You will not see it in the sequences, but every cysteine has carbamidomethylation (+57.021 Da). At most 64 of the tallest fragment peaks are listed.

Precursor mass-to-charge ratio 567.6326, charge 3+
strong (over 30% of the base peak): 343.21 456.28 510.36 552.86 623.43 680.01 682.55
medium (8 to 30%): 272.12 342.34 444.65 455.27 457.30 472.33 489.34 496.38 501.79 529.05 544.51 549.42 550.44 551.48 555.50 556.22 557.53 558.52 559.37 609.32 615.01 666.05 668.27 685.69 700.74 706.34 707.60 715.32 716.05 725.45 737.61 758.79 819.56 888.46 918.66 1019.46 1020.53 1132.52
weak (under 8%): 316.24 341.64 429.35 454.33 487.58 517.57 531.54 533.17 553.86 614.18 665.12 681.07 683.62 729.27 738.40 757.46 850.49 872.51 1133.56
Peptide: FGVHGENFMILLASR(+10) - 99%
Mods: a heavy SILAC label on R15
Formula: C71[13C]6H119N17[15N]4O20S
Calculated mass: 1699.8744 Da
Precursor error: +0.9 ppm
Bond coverage: 7 of 14
From protein: Small ribosomal subunit protein uS4 (rpsD, A6QHQ3)
Protein positions: 79-93
Measured neutral mass: 1699.876 Da
Marked peaks:
  272.12 y2
  343.21 y3
  444.65 b8^2
  456.28 y4
  457.30 y4 M+1
  510.36 b9^2
  609.32 b6-H2O
  623.43 b11^2
  680.01 b12^2
  682.55 y6
  683.62 y6 M+1
  706.34 b13-H2O^2
  715.32 b13^2
  758.79 b14^2
  888.46 b8
  1019.46 b9
  1020.53 b9 M+1
  1132.52 b10
  1133.56 b10 M+1

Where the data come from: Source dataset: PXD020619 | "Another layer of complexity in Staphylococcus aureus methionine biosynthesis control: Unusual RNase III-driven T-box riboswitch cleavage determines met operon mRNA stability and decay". organism=Staphylococcus aureus subsp. aureus str. Newman. Digestion protease: trypsin. The fragmentation method was CID. Low-resolution MS/MS; allow 0.5 m/z on fragment masses.